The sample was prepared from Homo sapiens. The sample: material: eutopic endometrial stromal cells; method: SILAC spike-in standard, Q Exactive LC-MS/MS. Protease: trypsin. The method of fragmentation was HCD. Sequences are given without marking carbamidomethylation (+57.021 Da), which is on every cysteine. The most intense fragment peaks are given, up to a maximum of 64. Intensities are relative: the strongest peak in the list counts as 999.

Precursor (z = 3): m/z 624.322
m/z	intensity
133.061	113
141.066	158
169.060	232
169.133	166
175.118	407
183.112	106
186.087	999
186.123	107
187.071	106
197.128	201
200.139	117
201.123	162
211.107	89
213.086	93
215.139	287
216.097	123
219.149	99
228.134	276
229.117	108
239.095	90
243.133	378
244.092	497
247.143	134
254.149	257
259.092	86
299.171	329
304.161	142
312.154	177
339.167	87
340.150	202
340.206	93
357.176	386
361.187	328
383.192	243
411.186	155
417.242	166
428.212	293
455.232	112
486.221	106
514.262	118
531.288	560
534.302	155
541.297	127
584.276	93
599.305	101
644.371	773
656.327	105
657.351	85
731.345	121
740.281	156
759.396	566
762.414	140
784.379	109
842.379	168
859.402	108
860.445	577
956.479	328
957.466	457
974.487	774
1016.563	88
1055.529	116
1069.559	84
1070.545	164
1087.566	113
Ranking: {"ANLQ[Deamidated]IDQINTDLNLER": "secure, 98%"}
Modifications: deamidation on Q4; Molecular formula: C78H131N23O30; Theoretical neutral mass: 1869.9432 Da; Bond coverage: 14 of 15; Source protein: Myosin-9 (MYH9, P35579); Residues: 1755-1770; Protein's organism: Homo sapiens; Neutral mass: 1869.944 Da
Assigned peaks: b(2) at 186.087, y(8) at 974.487, y(5) at 644.371, y(7) at 860.445, y(6) at 759.396, y(4) at 531.288, internal DQ at 244.092, y(8)-NH3 at 957.466, y(1) at 175.118, internal NLQ[Deamidated] at 357.176, internal LQ[Deamidated] at 243.133, b(3) at 299.171, y(8)-H2O at 956.479, b(4) at 428.212, internal LQ[Deamidated]-CO at 215.139, internal NL at 228.134, b(2)-NH3 at 169.060, y(3) at 417.242, y(9)-NH3 at 1070.545, internal ID-CO at 201.123, b(4)-NH3 at 411.186, y(2) at 304.161, b(5) at 541.297, internal NT at 216.097, y(4)-NH3 at 514.262, internal NL-CO at 200.139, y(9) at 1087.566, b(7) at 784.379, internal ID at 229.117, internal Q[Deamidated]IDQ at 486.221, b(6) at 656.327, y(9)-H2O at 1069.559